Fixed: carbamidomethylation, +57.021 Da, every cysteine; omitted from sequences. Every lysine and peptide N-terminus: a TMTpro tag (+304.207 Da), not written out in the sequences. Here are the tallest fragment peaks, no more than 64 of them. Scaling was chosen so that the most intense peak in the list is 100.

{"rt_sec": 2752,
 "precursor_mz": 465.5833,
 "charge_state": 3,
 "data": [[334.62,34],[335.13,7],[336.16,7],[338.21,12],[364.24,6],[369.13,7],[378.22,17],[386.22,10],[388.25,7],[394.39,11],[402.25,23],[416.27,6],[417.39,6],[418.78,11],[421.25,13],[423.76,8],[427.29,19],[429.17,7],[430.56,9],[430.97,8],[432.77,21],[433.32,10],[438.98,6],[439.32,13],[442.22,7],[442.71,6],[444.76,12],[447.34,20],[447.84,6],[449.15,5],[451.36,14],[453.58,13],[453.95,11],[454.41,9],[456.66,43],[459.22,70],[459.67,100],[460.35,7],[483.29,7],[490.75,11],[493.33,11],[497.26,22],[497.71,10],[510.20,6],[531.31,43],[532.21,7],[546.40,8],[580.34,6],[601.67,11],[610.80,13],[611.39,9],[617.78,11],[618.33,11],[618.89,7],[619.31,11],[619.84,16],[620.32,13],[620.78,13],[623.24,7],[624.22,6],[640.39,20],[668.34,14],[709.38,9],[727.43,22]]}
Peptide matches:
#1 STFSHELNR, 99%
Chemical formula: C54[13C]7H96N16[15N]2O19; Calculated monoisotopic mass: 1393.7275 Da; Mass error: +0.4 ppm; Backbone bonds with an ion: 6 of 8; Protein: Uncharacterized protein (KY5_6237c, A0A291QII4); Order taken from the database: S1-T2, L7-N8
Annotation:
334.62 y5++
378.22 y6++
402.25 y3+
432.77 b5++
459.67 precursor-H2O+++
493.33 b2+
497.26 b6++
531.31 y4+
532.21 y4+ isotope
610.80 b8++
640.39 b3+
668.34 y5+
727.43 b4+

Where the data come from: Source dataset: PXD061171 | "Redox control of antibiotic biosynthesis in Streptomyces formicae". The material is from Streptomyces formicae. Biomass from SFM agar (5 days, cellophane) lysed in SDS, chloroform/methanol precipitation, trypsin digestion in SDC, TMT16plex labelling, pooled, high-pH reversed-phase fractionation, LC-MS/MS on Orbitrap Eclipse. Experimental condition: material: whole-cell biomass; medium: SFM agar; time: 5 days growth. Protein cleavage by trypsin. Instrument used: Orbitrap Eclipse. Fragmentation used: CID. Low-resolution MS/MS; allow 0.5 m/z on fragment masses.